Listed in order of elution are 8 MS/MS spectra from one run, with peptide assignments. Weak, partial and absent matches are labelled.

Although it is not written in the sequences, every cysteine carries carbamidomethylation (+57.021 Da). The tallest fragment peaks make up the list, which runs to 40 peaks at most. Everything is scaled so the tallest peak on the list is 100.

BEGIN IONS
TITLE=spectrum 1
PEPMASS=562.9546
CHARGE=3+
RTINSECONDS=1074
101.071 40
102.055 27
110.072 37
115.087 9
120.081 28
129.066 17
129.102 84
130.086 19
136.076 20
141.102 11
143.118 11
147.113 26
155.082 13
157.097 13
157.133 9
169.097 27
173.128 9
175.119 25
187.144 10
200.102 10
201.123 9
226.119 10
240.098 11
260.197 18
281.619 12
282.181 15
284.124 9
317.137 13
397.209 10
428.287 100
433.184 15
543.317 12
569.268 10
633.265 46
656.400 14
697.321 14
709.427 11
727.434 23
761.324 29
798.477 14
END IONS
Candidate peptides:
- REM[Oxidation]EAQQAALDPALK (prob. 99%)
Elemental formula: C70H119N21O25S
Monoisotopic mass: 1685.8407 Da
What each peak is:
- y1, 147.11
- y2, 260.20
- y4, 428.29
- y5, 543.32
- y6, 656.40
- y7, 727.43
- y8, 798.48
- b3, 433.18
- b4 2+, 281.62
- b5, 633.27
- b5 2+, 317.14
- b6, 761.32
- y1-H2O, 129.10
- y1-NH3, 130.09
- y7-H2O, 709.43
- b5-CH4SO, 569.27
- b6-CH4SO, 697.32
- int PA-CO, 141.10
- int PA, 169.10
- int AQ, 200.10
- int PAL, 282.18
- int DPA, 284.12
- int ALDP, 397.21
- immonium Q, 101.07
- immonium E, 102.06

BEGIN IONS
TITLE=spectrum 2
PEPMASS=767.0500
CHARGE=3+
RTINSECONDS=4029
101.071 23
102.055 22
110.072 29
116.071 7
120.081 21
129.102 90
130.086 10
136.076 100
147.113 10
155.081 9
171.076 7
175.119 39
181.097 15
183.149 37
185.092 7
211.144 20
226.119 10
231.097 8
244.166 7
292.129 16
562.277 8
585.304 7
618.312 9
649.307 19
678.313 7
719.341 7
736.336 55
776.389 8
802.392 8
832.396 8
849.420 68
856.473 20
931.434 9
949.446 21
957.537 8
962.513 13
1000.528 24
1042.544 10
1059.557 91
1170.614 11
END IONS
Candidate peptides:
- SSKLSDTTEYQPILSSYSHR (prob. 90%)
Elemental formula: C99H155N27O36
Monoisotopic mass: 2298.1128 Da
What each peak is:
- y1, 175.12
- y4, 562.28
- y5, 649.31
- y6, 736.34
- y7, 849.42
- y8, 962.51
- y9, 1059.56
- b6, 618.31
- b9, 949.45
- y7-NH3, 832.40
- y9-NH3, 1042.54
- y10-H2O 2+, 585.30
- b8-H2O, 802.39
- b9-H2O, 931.43
- int PI-CO, 183.15
- int PI, 211.14
- int QP, 226.12
- int TE, 231.10
- int YQ, 292.13
- immonium Q, 101.07
- immonium E, 102.06
- immonium H, 110.07
- immonium Y, 136.08

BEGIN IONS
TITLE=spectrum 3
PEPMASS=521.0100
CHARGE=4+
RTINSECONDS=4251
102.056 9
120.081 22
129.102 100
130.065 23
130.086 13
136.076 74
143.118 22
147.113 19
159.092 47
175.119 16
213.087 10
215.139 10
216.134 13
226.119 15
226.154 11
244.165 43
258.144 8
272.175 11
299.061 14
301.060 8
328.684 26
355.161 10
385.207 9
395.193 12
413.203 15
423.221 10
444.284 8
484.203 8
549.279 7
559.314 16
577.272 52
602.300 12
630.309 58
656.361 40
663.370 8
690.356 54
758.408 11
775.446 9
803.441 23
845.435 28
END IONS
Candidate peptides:
- GLKDMGYGNWISKPQEEK picked at isotope +1 (prob. 90%)
Elemental formula: C92H142N24O29S
Monoisotopic mass: 2079.0095 Da
What each peak is:
- y1, 147.11
- y5, 630.31
- y6, 758.41
- y7, 845.44
- y7 2+, 423.22
- b6, 602.30
- y1-H2O, 129.10
- y1-NH3, 130.09
- y2-H2O, 258.14
- a2, 143.12
- int PQE, 355.16
- int PQEE, 484.20
- immonium E, 102.06
- immonium Y, 136.08
- immonium W, 159.09

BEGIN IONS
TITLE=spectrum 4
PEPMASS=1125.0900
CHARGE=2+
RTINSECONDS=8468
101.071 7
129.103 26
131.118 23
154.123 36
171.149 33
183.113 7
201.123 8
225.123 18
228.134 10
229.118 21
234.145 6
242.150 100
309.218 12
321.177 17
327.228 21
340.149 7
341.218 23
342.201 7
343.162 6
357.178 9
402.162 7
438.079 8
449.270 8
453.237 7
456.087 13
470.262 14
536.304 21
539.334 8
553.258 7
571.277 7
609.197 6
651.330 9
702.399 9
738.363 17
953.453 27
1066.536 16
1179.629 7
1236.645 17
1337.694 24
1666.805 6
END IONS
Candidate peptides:
- LQVELDNVTGLLSQSDSKSSK picked at isotope +1 (prob. 90%)
Elemental formula: C94H162N26O37
Monoisotopic mass: 2247.1594 Da
What each peak is:
- y2, 234.15
- y3, 321.18
- y4, 449.27
- y5, 536.30
- y6, 651.33
- y7, 738.36
- y9, 953.45
- y10, 1066.54
- y11, 1179.63
- y12, 1236.65
- y13, 1337.69
- b2, 242.15
- b3, 341.22
- b4, 470.26
- y1-H2O, 129.10
- b2-NH3, 225.12
- b4-NH3, 453.24
- int VT-H2O, 183.11
- int VT, 201.12
- int QV, 228.13
- int VE, 229.12
- int VEL, 342.20
- int LDN, 343.16
- int QVE, 357.18
- immonium Q, 101.07

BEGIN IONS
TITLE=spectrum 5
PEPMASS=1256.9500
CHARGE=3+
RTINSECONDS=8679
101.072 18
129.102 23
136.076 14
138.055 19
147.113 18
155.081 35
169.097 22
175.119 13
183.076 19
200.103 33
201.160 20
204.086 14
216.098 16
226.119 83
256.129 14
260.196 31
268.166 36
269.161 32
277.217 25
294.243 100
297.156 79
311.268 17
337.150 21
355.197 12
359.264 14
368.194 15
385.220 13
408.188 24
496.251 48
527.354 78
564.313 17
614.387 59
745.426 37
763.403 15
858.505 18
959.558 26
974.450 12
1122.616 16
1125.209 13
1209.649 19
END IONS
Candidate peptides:
- AQPGAAPGIYQQSAEASSSQGTAANSQSYTIMSPAVLK picked at isotope +1 (prob. 85%)
- anything else (prob. 15%)
Elemental formula: C160H255N45O58S
Monoisotopic mass: 3766.8108 Da
What each peak is:
- y1, 147.11
- y2, 260.20
- y3, 359.26
- y5, 527.35
- y6, 614.39
- y7, 745.43
- y8, 858.51
- y9, 959.56
- y10, 1122.62
- y11, 1209.65
- b2, 200.10
- b3, 297.16
- b6, 496.25
- b9, 763.40
- y1-H2O, 129.10
- b2-NH3, 183.08
- b4-NH3, 337.15
- b5-NH3, 408.19
- a3, 269.16
- int PG, 155.08
- int AP, 169.10
- int QS, 216.10
- int QP, 226.12
- int SPA, 256.13
- int PGI, 268.17
- int SPAV, 355.20
- immonium Q, 101.07
- immonium Y, 136.08

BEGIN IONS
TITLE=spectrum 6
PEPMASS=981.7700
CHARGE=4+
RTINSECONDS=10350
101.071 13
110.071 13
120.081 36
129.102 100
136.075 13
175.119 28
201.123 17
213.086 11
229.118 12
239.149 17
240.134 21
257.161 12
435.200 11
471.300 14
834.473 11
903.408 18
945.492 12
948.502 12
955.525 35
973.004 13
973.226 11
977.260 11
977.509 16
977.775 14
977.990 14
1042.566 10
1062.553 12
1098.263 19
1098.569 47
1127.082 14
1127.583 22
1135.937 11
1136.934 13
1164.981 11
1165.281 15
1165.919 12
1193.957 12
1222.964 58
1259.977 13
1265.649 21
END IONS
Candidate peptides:
- KQSSSLGEQVQTLRGEVADLELQRVEAEGQLQQLR picked at isotope +1 (prob. 85%)
- anything else (prob. 15%)
Elemental formula: C164H280N52O59
Monoisotopic mass: 3922.0508 Da
What each peak is:
- y1, 175.12
- y9, 1042.57
- y14 2+, 834.47
- y16 2+, 955.53
- y29 3+, 1098.26
- y30 3+, 1135.94
- y32 3+, 1193.96
- y33 3+, 1222.96
- y34 3+, 1265.65
- b2, 257.16
- b2-H2O, 239.15
- b2-NH3, 240.13
- b2-H2O 2+, 120.08
- precursor-NH3 4+, 977.26
- immonium Q, 101.07
- precursor-NH3 4+ isotope, 977.51

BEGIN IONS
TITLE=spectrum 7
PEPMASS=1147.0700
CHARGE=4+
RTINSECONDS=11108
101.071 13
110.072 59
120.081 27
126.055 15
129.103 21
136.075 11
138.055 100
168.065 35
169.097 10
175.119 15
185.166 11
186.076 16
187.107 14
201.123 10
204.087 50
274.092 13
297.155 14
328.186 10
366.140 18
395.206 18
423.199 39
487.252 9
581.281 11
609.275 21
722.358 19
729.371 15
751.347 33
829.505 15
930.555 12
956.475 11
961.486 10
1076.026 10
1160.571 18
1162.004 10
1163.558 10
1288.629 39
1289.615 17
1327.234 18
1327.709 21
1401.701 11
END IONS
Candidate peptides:
- DVAHWLGCSATSTFNFHPN[Deamidated]VRPVPLELHIQGFNISHTQTR (prob. 50%)
- DVAHWLGCSATSTFNFHPNVRPVPLELHIQ[Deamidated]GFNISHTQTR (prob. 15%)
- DVAHWLGCSATSTFN[Deamidated]FHPNVRPVPLELHIQGFNISHTQTR (prob. 15%)
- anything else (prob. 20%)
Localization is not certain.
What each peak is (top candidate):
- y1, 175.12
- y6, 729.37
- y8, 956.48
- y10, 1160.57
- y11, 1288.63
- y12, 1401.70
- y23 2+, 1327.71
- b4, 423.20
- b5, 609.28
- b6, 722.36
- y4-H2O, 487.25
- b23-NH3 2+, 1289.62
- a2, 187.11
- a5, 581.28
- immonium Q, 101.07
- immonium H, 110.07
- immonium F, 120.08

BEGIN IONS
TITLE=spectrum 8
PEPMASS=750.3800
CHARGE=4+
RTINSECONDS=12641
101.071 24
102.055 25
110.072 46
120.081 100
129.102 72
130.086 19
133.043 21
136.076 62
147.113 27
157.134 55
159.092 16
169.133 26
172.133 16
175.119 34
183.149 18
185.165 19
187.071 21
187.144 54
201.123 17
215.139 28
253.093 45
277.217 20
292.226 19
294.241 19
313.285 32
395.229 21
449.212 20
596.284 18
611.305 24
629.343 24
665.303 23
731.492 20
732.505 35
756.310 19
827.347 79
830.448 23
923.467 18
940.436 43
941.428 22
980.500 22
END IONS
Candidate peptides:
- DHPVFCALVNGEGEVTDFLRLPHFTK (prob. 90%)
Elemental formula: C136H204N36O39S
Monoisotopic mass: 2997.4807 Da
What each peak is:
- y1, 147.11
- y3, 395.23
- y5, 629.34
- y14 2+, 830.45
- y16 2+, 923.47
- y17 2+, 980.50
- b2, 253.09
- b4, 449.21
- b5, 596.28
- b6, 756.31
- b7, 827.35
- b8, 940.44
- y1-H2O, 129.10
- y1-NH3, 130.09
- int GE, 187.07
- int VT, 201.12
- immonium E, 102.06
- immonium H, 110.07
- immonium F, 120.08
- immonium C(cam), 133.04

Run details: Species sampled: Homo sapiens. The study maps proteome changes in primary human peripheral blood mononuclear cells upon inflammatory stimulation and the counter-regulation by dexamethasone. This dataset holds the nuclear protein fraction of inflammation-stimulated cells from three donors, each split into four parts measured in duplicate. Recorded for this sample: material: peripheral blood mononuclear cells; treatment: inflammatory stimulation; extract: nuclear proteins; method: Q Exactive LC-MS/MS. Protein digestion was performed with trypsin. Precursors were fragmented using HCD.